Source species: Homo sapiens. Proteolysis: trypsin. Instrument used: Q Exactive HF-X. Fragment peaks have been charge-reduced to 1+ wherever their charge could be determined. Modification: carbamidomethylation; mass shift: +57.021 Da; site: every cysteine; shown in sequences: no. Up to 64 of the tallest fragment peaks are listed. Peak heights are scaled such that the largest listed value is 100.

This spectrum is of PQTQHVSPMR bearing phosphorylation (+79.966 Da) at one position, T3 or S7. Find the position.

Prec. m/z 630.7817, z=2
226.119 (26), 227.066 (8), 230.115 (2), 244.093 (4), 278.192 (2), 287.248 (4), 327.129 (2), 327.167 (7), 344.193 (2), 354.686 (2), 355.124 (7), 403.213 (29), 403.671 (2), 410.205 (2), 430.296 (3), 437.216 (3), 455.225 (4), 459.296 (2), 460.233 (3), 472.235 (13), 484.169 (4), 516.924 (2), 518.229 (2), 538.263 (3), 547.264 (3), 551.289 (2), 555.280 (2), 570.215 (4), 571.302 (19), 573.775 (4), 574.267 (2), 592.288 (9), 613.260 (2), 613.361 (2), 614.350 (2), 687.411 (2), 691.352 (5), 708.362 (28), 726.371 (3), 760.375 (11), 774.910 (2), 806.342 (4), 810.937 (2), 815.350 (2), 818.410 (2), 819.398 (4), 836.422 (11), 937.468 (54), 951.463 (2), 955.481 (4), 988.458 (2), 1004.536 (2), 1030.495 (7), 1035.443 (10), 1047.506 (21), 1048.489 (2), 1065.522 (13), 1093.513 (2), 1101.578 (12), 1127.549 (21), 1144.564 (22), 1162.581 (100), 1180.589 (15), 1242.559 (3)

The modification resides on S7; written in full, PQTQHVS[+79.9663]PMR. The assignment to S7 agrees with b3 at 327.167, b5 at 592.288 and b6 at 691.352, while the assignment to T3 does not.

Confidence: 99%
Assigned peaks: b2 (226.119); int. QT (230.115); b3 (327.167); y6-H3PO4(2+) (354.686); y3 (403.213); y6(2+) (403.671); b4-H2O (437.216); b4 (455.225); y4-H3PO4 (472.235); y8(2+) (518.229); y4 (570.215); y5-H3PO4 (571.302); b5-H2O (574.267); b5 (592.288); b6 (691.352); y6-H3PO4 (708.362); b7-H3PO4 (760.375); y6 (806.342); y7-H3PO4 (836.422); y8-H3PO4 (937.468); b9-H3PO4 (988.458); y8 (1035.443); y9-H3PO4 (1065.522)